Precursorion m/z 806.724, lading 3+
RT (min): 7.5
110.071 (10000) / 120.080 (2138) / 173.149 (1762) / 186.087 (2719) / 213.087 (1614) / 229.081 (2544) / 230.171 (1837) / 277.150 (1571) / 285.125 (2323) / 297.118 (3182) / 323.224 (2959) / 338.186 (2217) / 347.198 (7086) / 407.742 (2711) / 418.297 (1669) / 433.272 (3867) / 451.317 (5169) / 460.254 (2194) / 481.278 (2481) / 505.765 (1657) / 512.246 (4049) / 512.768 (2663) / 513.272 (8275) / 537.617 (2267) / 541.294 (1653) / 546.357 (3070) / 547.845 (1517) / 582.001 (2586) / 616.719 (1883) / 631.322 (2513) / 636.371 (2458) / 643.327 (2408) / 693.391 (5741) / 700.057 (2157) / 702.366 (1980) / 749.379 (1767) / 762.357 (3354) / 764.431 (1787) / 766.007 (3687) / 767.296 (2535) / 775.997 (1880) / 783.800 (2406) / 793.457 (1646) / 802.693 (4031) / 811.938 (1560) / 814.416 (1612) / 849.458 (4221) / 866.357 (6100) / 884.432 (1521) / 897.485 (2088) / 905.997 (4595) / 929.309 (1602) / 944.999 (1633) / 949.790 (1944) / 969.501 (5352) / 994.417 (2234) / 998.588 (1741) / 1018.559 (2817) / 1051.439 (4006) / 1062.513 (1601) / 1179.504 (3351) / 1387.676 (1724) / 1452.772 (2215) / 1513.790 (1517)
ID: [+304.2071]-GALM[+15.9949]ANFLTQGQVC[+57.0215]C[+57.0215]NGTR (confident, 99%)
Molecular formula: C93[13C]7H165N29[15N]2O32S3 | Calculated mass: 2417.1575 Da | Backbone bonds with an ion: 9 of 18 | Source protein: 4-trimethylaminobutyraldehyde dehydrogenase (ALDH9A1, P49189) | Organism: Homo sapiens | Order taken from the database: G1-A2, N6-T9, C14-R19
Annotated peaks: 866.36 is y7; 693.39 is b4; 1051.44 is y9; 433.27 is b2; 1179.50 is y10; 546.36 is b3; 767.30 is y6; 994.42 is y8; 120.08 is imm(F); 764.43 is b5

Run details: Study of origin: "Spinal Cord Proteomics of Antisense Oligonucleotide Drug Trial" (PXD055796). Species: Homo sapiens. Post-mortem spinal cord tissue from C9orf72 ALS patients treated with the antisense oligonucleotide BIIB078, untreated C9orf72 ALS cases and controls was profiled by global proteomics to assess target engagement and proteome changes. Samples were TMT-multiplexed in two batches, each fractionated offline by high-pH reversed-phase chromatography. Experimental condition: run type: fraction series; material: spinal cord tissue; extract: high-pH reversed-phase peptide fraction; fraction: 28. Enzymatic digestion was performed using trypsin. The instrument was Orbitrap Astral, and the fragmentation method was HCD.